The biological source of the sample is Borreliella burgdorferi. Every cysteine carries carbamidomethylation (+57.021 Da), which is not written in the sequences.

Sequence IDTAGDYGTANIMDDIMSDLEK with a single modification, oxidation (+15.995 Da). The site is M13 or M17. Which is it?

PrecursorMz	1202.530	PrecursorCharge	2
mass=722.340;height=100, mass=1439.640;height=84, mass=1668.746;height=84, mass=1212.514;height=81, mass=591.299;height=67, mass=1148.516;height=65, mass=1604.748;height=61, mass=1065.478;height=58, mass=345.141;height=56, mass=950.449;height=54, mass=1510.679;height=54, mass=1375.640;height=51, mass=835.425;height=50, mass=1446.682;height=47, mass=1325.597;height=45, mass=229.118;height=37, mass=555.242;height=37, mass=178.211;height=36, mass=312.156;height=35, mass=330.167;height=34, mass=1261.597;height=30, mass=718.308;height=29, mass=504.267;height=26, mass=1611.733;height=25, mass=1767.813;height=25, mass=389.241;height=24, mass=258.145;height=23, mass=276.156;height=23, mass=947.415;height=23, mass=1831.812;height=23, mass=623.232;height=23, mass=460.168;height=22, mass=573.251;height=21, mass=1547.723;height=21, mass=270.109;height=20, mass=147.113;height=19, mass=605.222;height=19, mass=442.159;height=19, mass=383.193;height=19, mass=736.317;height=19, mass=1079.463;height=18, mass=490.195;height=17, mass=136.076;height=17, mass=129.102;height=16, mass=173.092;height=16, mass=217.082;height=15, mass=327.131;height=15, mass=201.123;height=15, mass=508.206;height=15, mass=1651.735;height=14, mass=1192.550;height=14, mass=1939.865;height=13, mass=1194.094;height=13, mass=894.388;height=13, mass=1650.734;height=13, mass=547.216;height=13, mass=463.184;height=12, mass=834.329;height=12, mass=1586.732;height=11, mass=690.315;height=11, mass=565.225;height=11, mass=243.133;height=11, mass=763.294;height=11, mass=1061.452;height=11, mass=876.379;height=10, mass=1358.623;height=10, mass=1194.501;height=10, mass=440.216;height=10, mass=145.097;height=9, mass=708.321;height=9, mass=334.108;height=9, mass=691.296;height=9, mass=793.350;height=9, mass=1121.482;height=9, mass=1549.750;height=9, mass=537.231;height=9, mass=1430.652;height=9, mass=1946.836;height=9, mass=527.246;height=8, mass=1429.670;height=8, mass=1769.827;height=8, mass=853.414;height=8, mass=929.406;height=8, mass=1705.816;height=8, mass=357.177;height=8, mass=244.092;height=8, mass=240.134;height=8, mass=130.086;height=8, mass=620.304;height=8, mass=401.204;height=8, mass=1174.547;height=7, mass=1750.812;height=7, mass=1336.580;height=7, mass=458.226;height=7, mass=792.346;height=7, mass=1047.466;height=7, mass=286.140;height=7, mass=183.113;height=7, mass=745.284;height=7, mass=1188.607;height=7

The modification must be on M13, not on M17, to fit y6 at 722.340, y8 at 950.449 and y9 at 1065.478. The residue carrying it is M13: IDTAGDYGTANIM[+15.9949]DDIMSDLEK.

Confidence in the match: 99%
Ions assigned: 722.340 [y6], 1439.640 [y12], 1668.746 [y15], 1212.514 [y10], 591.299 [y5], 1148.516 [y10-CH4SO], 1604.748 [y15-CH4SO], 1065.478 [y9], 345.141 [int DTAG], 950.449 [y8], 1510.679 [y13], 1375.640 [y12-CH4SO], 835.425 [y7], 1446.682 [y13-CH4SO], 1325.597 [y11], 229.118 [b2], 555.242 [b6-H2O], 312.156 [b3-H2O], 330.167 [b3], 1261.597 [y11-CH4SO], 718.308 [b7-H2O], 504.267 [y4], 1611.733 [y14], 1767.813 [y16-CH4SO], 389.241 [y3], 258.145 [y2-H2O], 276.156 [y2], 947.415 [b10-H2O], 1831.812 [y16], 573.251 [b6], 1547.723 [y14-CH4SO], 147.113 [y1], 383.193 [b4-H2O], 736.317 [b7], 1079.463 [b11], 490.195 [int NIM[+15.9949]D], 136.076 [Y immonium], 129.102 [y1-H2O], 173.092 [int TA], 217.082 [int DT], 201.123 [a2], 1651.735 [y15-NH3], 1192.550 [b12], 1939.865 [y18-CH4SO], 894.388 [b9], 1650.734 [y15-H2O], 243.133 [int LE], 1061.452 [b11-H2O], 876.379 [b9-H2O], 1194.501 [y10-H2O], 440.216 [b5-H2O], 145.097 [int TA-CO], 708.321 [a7], 334.108 [int MSD], 1946.836 [y17], 244.092 [int AGD], 130.086 [y1-NH3], 401.204 [b4], 1174.547 [b12-H2O], 458.226 [b5], 1047.466 [y9-H2O]